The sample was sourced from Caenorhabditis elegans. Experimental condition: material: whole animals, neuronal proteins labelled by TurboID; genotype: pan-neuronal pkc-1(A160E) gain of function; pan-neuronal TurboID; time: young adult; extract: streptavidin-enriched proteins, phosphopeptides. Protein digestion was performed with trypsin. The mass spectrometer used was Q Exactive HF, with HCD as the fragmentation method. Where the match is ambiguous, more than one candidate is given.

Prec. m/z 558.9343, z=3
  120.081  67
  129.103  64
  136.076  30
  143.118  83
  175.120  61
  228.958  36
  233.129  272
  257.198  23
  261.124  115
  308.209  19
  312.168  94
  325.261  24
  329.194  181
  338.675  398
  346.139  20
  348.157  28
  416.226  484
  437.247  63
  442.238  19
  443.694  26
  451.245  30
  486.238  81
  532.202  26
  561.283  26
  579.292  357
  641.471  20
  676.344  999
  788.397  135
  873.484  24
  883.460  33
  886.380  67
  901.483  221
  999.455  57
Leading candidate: KKS(+79.97)FEEGLPYSPGR (confidence 0.99)
Modified residues: phosphorylation on S3 | Elemental formula: C72H112N19O25P | Theoretical neutral mass: 1673.7814 Da | Backbone bonds with an ion: 7 of 13
Assignments:
120.081 immonium F
129.103 b2^2
136.076 immonium Y
175.120 y1
233.129 internal-PY-CO
257.198 b2
261.124 internal-PY
312.168 y3-NH3
329.194 y3
338.675 y6^2
348.157 internal-PYS
416.226 y4
443.694 b7^2
451.245 b8-H3PO4^2
561.283 y5-H2O
579.292 y5
676.344 y6
788.397 b7-H3PO4
886.380 b7
901.483 b8-H3PO4
999.455 b8